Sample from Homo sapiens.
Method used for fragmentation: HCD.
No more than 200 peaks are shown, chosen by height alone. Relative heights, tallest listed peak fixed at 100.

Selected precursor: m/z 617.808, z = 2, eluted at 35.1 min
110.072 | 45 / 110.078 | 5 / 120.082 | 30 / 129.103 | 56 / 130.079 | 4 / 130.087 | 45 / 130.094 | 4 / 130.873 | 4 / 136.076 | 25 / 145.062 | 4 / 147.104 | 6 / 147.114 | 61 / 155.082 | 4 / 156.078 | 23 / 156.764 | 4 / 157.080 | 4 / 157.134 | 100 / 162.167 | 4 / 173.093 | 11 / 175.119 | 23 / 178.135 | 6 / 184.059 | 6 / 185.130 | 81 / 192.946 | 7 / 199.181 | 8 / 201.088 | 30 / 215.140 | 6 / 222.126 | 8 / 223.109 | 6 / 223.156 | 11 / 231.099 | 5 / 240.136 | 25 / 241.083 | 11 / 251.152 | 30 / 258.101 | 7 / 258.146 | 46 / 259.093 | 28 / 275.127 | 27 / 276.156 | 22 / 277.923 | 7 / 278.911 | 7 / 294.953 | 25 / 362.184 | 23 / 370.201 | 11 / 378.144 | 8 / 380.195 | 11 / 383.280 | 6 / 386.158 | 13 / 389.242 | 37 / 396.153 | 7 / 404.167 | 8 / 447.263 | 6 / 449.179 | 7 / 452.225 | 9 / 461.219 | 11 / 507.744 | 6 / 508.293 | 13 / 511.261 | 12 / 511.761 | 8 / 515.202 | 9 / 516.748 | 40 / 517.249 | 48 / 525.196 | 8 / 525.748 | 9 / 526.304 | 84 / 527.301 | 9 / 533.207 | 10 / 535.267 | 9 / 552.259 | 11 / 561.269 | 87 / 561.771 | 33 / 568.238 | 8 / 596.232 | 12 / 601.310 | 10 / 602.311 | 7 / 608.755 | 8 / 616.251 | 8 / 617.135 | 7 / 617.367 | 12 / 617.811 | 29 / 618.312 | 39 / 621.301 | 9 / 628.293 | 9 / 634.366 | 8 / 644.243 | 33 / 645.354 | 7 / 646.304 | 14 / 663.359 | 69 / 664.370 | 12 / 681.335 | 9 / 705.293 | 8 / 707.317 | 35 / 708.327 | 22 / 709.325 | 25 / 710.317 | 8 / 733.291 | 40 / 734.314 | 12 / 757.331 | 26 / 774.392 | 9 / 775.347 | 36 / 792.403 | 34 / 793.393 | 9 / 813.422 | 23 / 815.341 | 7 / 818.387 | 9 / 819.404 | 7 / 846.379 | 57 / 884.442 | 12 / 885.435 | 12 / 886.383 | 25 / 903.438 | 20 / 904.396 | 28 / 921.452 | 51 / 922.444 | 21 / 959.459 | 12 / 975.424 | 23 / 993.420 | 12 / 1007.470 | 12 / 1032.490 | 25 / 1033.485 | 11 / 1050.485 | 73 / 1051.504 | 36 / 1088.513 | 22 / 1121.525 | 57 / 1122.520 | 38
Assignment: IAEEEHHLEK
Certainty: high
Formula: C53H83N15O19
Backbone bonds with an ion: 9 of 9
Observed mass: 1233.601 Da
Order not shown by the fragments: none
Identified fragments: immonium H 110.07, y1-H2O 129.10, y1-NH3 130.09, y1 147.11, a2 157.13, int. AE-CO 173.09, b2 185.13, int. AE 201.09, int. HL-CO 223.16, int. EE-CO 231.10, int. EE-H2O 241.08, int. HL 251.15, y2-H2O 258.15, int. EE 259.09, int. HH 275.13, y2 276.16, int. HLE-H2O 362.18, int. EEH-H2O 378.14, int. HLE 380.20, int. EHH-H2O 386.16, y3 389.24, int. EEH 396.15, int. EHH 404.17, y7-H2O 2+ 452.23, y7 2+ 461.22, y4-H2O 508.29, y8-H2O 2+ 516.75, y8-H2O 2+ iso1 517.25, int. EEEH 525.20, y8 2+ 525.75, y4 526.30, y9-H2O 2+ 552.26, y9 2+ 561.27, y9 2+ iso1 561.77, prec 2+ 617.81, prec 2+ iso1 618.31, y5-H2O 645.35, y5 663.36, b6 709.33, y6-H2O 774.39, y6 792.40, a7 818.39, b7 846.38, y7-H2O 903.44, y7 921.45, b8 959.46, y8-H2O 1032.49, y8-H2O iso1 1033.49, y8 1050.49, b9 1088.51, y9 1121.53, y9 iso1 1122.52